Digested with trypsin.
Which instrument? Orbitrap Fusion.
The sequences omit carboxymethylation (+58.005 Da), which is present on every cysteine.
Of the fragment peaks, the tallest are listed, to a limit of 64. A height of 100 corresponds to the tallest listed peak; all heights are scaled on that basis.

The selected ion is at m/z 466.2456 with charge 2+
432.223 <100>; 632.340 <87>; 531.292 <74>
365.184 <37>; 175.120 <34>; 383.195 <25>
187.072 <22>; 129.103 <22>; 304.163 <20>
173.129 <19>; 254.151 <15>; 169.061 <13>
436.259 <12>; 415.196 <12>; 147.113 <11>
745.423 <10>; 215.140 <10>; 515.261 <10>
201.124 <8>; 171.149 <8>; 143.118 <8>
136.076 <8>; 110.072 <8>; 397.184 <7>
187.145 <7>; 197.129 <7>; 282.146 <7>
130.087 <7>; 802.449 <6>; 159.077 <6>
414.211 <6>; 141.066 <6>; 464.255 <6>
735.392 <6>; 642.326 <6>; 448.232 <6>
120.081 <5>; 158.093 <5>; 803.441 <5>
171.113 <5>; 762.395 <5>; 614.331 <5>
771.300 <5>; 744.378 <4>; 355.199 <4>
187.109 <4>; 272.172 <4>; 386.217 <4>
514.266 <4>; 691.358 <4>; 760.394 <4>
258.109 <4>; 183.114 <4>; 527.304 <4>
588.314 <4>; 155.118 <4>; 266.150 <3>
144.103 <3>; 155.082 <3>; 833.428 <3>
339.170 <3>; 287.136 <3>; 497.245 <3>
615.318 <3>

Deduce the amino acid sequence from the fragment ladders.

The 2+ precursor ion, m/z 466.2456, has neutral mass 930.477 Da.

y series from the C-terminal end, starting value H2O + H+ (19.018):
y1 175.120: +156.102 = R
y2 304.163: +129.043 = E
y3 432.223: +128.060 = Q
y4 531.292: +99.069 = V
y5 632.340: +101.048 = T
y6 745.423: +113.083 = L/I
y7 802.449: +57.026 = G
MH+ minus the last y ion: 129.03 = E

The matched peptide is EGLTVQER, calculated mass 930.477 Da. The mass differences alone cannot distinguish L from I.

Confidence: secure
Peaks accounted for:
143.118,internal-GL-CO
158.093,y1-NH3
159.077,a2
169.061,b2-H2O
171.113,internal-GL
173.129,internal-TV-CO
175.120,y1
183.114,internal-TV-H2O
187.072,b2
187.145,internal-LT-CO
197.129,internal-LT-H2O
201.124,internal-TV
215.140,internal-LT
258.109,internal-QE
266.150,y4^2
282.146,b3-H2O
287.136,y2-NH3
304.163,y2
383.195,b4-H2O
414.211,y3-H2O
415.196,y3-NH3
432.223,y3
514.266,y4-NH3
531.292,y4
614.331,y5-H2O
615.318,y5-NH3
632.340,y5
745.423,y6
802.449,y7